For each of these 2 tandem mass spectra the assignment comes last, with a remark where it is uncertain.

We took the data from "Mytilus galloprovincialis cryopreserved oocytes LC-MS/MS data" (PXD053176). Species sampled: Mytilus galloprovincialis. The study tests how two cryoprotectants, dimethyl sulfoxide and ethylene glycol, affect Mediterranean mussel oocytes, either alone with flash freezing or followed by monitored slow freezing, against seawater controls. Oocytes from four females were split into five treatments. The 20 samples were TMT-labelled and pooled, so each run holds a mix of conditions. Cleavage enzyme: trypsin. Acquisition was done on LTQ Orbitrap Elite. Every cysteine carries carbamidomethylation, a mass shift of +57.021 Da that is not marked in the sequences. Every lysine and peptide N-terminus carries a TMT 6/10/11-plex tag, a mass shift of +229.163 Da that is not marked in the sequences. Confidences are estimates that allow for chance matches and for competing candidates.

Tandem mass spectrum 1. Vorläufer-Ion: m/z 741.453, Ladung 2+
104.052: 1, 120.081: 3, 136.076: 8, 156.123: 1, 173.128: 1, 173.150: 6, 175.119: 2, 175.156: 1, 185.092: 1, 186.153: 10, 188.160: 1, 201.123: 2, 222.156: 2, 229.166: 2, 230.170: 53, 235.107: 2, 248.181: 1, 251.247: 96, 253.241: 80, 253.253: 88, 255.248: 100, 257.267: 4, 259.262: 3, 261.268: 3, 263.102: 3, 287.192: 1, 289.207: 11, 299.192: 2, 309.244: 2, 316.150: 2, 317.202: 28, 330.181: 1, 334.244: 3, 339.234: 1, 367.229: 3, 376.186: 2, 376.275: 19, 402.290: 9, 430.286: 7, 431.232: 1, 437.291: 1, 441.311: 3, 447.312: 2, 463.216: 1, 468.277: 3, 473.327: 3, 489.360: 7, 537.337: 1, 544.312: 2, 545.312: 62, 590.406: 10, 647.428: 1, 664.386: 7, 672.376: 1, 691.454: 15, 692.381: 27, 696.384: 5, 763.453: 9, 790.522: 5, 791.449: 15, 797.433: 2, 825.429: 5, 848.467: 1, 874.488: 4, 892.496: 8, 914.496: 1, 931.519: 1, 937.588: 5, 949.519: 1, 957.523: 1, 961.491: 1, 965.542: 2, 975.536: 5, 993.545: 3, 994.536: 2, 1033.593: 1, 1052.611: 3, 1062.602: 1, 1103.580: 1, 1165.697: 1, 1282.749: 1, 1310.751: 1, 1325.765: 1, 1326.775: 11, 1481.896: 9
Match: SIDFVTTLK 75%
Matched peaks:
  120.08 F immonium
  230.17 whole tag
  289.21 a1
  317.20 b1
  376.19 internal IDF
  376.28 y1
  402.29 a2
  430.29 b2
  463.22 internal DFVT
  489.36 y2
  545.31 b3
  590.41 y3
  664.39 a4
  691.45 y4
  692.38 b4
  763.45 a5
  790.52 y5
  791.45 b5
  874.49 b6-18
  892.50 b6
  937.59 y6
  975.54 b7-18
  993.55 b7
  1052.61 y7
  1165.70 y8
  1481.90 p

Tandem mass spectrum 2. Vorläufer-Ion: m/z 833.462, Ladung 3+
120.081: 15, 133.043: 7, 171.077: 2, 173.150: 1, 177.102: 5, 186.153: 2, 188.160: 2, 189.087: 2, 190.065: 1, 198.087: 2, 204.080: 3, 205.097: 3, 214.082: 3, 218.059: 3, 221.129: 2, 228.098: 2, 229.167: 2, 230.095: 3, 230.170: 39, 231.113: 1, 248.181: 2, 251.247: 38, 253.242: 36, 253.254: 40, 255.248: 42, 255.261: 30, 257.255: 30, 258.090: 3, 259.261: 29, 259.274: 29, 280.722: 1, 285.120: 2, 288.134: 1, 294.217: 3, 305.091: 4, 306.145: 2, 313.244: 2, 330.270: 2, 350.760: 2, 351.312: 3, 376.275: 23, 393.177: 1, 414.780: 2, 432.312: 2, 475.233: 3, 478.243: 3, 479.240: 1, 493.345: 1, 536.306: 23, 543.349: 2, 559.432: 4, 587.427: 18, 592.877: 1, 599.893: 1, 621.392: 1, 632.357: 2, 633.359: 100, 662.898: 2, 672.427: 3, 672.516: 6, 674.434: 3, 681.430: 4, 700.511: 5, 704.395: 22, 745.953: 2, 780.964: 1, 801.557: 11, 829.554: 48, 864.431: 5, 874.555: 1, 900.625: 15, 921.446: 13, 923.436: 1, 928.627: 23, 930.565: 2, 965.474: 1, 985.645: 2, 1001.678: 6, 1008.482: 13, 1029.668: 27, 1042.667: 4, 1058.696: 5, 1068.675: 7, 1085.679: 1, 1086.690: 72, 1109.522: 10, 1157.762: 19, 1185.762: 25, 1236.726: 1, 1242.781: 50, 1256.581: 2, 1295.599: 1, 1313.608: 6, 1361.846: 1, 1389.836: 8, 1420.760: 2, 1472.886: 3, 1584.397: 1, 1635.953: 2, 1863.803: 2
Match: KIEVTGVGFTSGCAPCK 75%
Matched peaks:
  120.08 F immonium
  133.04 C(cam) immonium
  171.08 internal TS-18
  177.10 internal GF-28
  189.09 internal TS
  190.07 internal GC-28
  205.10 internal GF
  218.06 internal GC
  230.10 internal PC-28
  230.17 whole tag
  258.09 internal PC
  288.13 internal GFT-18
  294.22 b1^2+
  305.09 internal SGC
  306.15 internal GFT
  350.76 b2^2+
  376.28 y1
  393.18 internal GFTS
  536.31 y2
  559.43 a1
  587.43 b1
  633.36 y3
  672.52 a2
  700.51 b2
  704.40 y4
  745.95 b10^2+
  801.56 a3
  829.55 b3
  864.43 y5
  900.63 a4
  921.45 y6
  928.63 b4
  1001.68 a5
  1008.48 y7
  1029.67 b5
  1058.70 a6
  1068.68 b6-18
  1086.69 b6
  1109.52 y8
  1157.76 a7
  1185.76 b7
  1242.78 b8
  1295.60 y10-18
  1313.61 y10
  1472.89 b10-18